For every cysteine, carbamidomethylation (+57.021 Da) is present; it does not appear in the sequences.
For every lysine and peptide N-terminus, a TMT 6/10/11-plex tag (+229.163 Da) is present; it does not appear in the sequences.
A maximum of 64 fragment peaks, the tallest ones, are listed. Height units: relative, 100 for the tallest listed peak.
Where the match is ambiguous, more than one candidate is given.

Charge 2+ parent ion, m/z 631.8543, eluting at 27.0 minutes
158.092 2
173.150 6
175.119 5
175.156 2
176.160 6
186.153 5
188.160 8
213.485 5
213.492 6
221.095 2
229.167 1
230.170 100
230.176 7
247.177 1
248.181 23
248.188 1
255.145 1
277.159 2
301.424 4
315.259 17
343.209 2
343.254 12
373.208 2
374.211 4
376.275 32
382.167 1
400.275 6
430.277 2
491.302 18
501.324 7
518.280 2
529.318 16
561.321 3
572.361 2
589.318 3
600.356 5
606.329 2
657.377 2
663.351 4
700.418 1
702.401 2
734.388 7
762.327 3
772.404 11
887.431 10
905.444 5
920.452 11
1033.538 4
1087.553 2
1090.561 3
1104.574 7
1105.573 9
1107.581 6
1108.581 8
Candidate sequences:
1) IGEAGDDK (almost certain, 99%)
Modified residues: only the fixed ones
Calculated mass: 1261.6920 Da
Error: +1.6 ppm
Share of listed intensity explained: 63%
Cleavages seen: 7 of 7
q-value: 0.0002
Protein: ubiquitinyl hydrolase 1 (Usp31, E9Q6Y8)
Position in protein: 892-899
Organism: Mus musculus
Neutral mass: 1261.694 Da
Ion assignments:
  376.28 y1
  491.30 y2
  606.33 y3
  663.35 y4
  734.39 y5
  920.45 y7
  343.25 b1
  400.28 b2
  529.32 b3
  600.36 b4
  657.38 b5
  772.40 b6
  887.43 b7
  315.26 a1
  501.32 a3
  572.36 a4
  230.17 cleaved tag

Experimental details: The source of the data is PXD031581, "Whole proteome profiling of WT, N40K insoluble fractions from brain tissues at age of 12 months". The biological source of the sample is Mus musculus. Hippocampus extracted with RIPA; insoluble pellet in 8 M urea/2% SDS, in-gel digestion, TMT labeling, basic pH RP-HPLC into 80 fractions, 2.5 h C18 nanoLC gradient, Q Exactive HF data-dependent MS/MS. Experimental condition: run type: fraction series; material: hippocampus; time: 12 months of age; extract: RIPA-insoluble fraction (8 M urea, 2% SDS); tmt mix: wild type and N40K transgenic; fraction: 28. Digestion protease: trypsin. Note that the data were acquired on Q Exactive HF with HCD fragmentation.